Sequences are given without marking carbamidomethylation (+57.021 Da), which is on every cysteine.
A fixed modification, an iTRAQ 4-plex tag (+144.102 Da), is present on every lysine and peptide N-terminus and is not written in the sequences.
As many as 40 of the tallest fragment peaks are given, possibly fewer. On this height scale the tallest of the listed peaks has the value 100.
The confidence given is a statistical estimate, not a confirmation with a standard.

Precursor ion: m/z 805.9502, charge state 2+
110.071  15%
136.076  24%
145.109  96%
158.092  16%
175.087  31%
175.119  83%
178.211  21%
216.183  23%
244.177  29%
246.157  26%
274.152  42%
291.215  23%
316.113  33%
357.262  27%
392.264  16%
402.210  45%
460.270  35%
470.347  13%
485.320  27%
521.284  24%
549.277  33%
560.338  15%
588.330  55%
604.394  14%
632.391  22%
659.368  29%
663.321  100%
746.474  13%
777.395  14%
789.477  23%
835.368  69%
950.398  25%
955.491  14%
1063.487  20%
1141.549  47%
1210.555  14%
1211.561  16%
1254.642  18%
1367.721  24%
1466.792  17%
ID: VLLGETYTGTSVAR 90%
Modifications: only the fixed ones; Monoisotopic mass: 1609.8797 Da; Share of listed intensity explained: 36%; Backbone bonds with an ion: 6 of 13; Protein: Serine/threonine-protein kinase LMTK2 (Lmtk2, Q3TYD6); Species: Mus musculus; Order taken from the database: G4-E5, T6-V12
Identified fragments: 136.076 -> immonium Y, 145.109 -> cleaved tag, 158.092 -> y1-NH3, 175.119 -> y1, 216.183 -> a1, 244.177 -> b1, 246.157 -> y2, 357.262 -> b2, 470.347 -> b3, 955.491 -> y9, 1141.549 -> y11, 1254.642 -> y12, 1367.721 -> y13

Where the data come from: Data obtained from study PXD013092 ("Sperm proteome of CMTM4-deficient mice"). In terms of species, the sample is from Mus musculus. The proteins underwent trypsin digestion. Acquisition was done on Q Exactive.